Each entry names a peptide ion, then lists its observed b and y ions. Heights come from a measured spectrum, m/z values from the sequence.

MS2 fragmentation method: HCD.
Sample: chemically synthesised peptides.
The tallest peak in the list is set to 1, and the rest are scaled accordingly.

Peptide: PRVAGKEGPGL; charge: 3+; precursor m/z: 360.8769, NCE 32
132.102   1.00 y1+ / 177.118   0.09 b3++ / 189.123   0.28 y2+ / 212.637   0.09 b4++ /
254.161   0.94 b2+ / 286.176   0.14 y3+ / 305.195   0.09 b6++ / 343.198   0.09 y4+ /
353.230   0.22 b3+ / 369.716   0.06 b7++ / 398.227   0.55 b8++ / 424.267   0.23 b4+ /
475.264   0.12 b10++ / 481.288   0.43 b5+ / 492.285   0.15 y10++ / 609.383   0.29 b6+ /
657.357   0.29 y7+ / 738.426   0.11 b7+ / 795.447   0.43 b8+

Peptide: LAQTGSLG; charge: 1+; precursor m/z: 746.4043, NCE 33
185.128   0.44 b2+ / 189.123   0.22 y2+ / 276.155   0.08 y3+ / 313.187   1.00 b3+ /
333.177   0.04 y4+ / 414.235   0.34 b4+ / 434.225   0.43 y5+ / 471.256   0.17 b5+ /
558.288   0.32 b6+ / 562.283   0.14 y6+ / 633.320   0.04 y7+ / 671.372   0.09 b7+

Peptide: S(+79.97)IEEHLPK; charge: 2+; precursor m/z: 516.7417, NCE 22
147.113   0.14 y1+ / 244.166   0.99 y2+ / 281.090   0.20 b2+ / 357.250   0.33 y3+ /
376.701   0.26 y6++ / 410.132   0.08 b3+ / 433.243   0.34 y7++ / 494.309   0.19 y4+ /
623.351   0.37 y5+ / 676.234   0.15 b5+ / 752.394   1.00 y6+ / 789.318   0.48 b6+ /
865.478   0.04 y7+ / 886.371   0.04 b7+

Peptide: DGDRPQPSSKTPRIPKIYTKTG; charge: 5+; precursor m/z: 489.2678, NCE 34
173.056   0.58 b2+ / 177.087   1.00 y2+ / 222.596   0.17 b4++ / 271.122   0.24 b5++ /
285.150   0.10 y5++ / 288.083   0.11 b3+ / 305.182   0.55 y3+ / 335.151   0.35 b6++ /
341.692   0.16 y6++ / 383.678   0.04 b7++ / 406.230   0.63 y4+ / 422.874   0.03 b12+++ /
444.184   0.72 b4+ / 454.266   0.09 y8++ / 458.942   0.05 y12+++ / 501.640   0.16 y13+++ /
530.651   0.35 y14+++ / 541.237   0.20 b5+ / 559.661   0.60 y15+++ / 569.293   0.77 y5+ /
587.652   0.15 b16+++ / 592.012   0.93 y16+++ / 637.385   0.42 y11++ / 669.295   0.64 b6+ /
682.377   0.16 y6+ / 687.909   0.38 y12++ / 751.956   0.18 y13++ / 795.472   0.21 y14++ /
838.988   0.24 y15++

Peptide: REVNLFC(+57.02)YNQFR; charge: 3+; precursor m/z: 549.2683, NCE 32
175.119   0.09 y1+ / 250.135   0.03 b4++ / 286.151   0.02 b2+ / 306.677   0.03 b5++ /
322.187   0.10 y2+ / 380.211   0.02 b6++ / 385.219   0.06 b3+ / 444.195   0.05 y6++ /
450.246   0.10 y3+ / 499.262   0.61 b4+ / 564.289   0.34 y4+ / 612.346   1.00 b5+ /
727.352   0.56 y5+ / 759.415   0.34 b6+ / 887.383   0.79 y6+ / 919.445   0.08 b7+ /
1034.451   0.11 y7+

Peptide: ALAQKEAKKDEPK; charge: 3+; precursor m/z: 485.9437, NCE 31
147.113   0.07 y1+ / 185.128   0.22 b2+ / 244.166   0.29 y2+ / 256.166   0.02 b3+ /
308.669   0.02 y5++ / 373.208   0.02 y3+ / 384.224   0.01 b4+ / 408.235   0.06 y7++ /
488.235   0.04 y4+ / 536.803   0.09 y9++ / 542.311   0.04 b10++ / 600.833   0.10 y10++ /
606.833   0.18 b11++ / 616.330   0.07 y5+ / 636.351   1.00 y11++ / 641.362   0.03 b6+ /
655.359   0.02 b12++ / 692.893   0.09 y12++ / 815.462   0.03 y7+ / 944.505   0.05 y8+ /
1072.600   0.03 y9+